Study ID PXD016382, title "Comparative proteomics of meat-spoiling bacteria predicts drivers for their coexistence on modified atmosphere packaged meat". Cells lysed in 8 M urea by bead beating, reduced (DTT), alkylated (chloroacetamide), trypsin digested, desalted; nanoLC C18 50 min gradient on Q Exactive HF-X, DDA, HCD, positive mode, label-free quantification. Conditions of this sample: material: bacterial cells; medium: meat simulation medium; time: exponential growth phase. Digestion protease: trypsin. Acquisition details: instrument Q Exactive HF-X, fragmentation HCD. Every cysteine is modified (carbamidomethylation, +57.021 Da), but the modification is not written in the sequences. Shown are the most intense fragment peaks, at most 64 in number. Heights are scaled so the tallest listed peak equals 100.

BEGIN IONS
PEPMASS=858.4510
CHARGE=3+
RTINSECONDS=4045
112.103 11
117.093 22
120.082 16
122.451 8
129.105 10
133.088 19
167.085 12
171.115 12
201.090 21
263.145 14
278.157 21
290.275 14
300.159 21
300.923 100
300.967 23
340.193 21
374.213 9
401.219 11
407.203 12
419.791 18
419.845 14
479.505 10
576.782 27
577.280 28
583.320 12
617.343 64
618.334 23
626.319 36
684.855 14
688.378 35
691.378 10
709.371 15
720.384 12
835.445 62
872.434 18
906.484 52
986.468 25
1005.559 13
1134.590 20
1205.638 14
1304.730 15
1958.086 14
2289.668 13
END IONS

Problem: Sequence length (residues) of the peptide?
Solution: Residue count: 23.

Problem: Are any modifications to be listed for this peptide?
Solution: Yes, the peptide carries oxidation on M4.

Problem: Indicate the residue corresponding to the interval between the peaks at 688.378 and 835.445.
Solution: The two peaks differ by 147.067; this matches phenylalanine (F), residue mass 147.068.

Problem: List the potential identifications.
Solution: FVTM[Oxidation]TLYNPSVVAEVAFAPIEMK [confident, 99%]

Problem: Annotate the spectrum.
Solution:
mz,ion
120.08,F immonium
129.11,y(1)-H2O+
171.12,int(VA)
201.09,int(AE)
278.16,y(2)+
300.16,int(VAE)
340.19,int(PIE)
407.20,y(3)+
583.32,int(PSVVAE)
617.34,y(5)+
688.38,y(6)+
709.37,b(6)+
835.45,y(7)+
872.43,b(7)+
906.48,y(8)+
986.47,b(8)+
1005.56,y(9)+
1134.59,y(10)+
1205.64,y(11)+
1304.73,y(12)+

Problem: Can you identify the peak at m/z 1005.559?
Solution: m/z 1005.559 = y(9)+; the last 9 residues (VAFAPIEMK), charge 1+.

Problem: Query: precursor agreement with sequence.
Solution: Compared with the calculated m/z (858.4392), the error amounts to +13.8 ppm.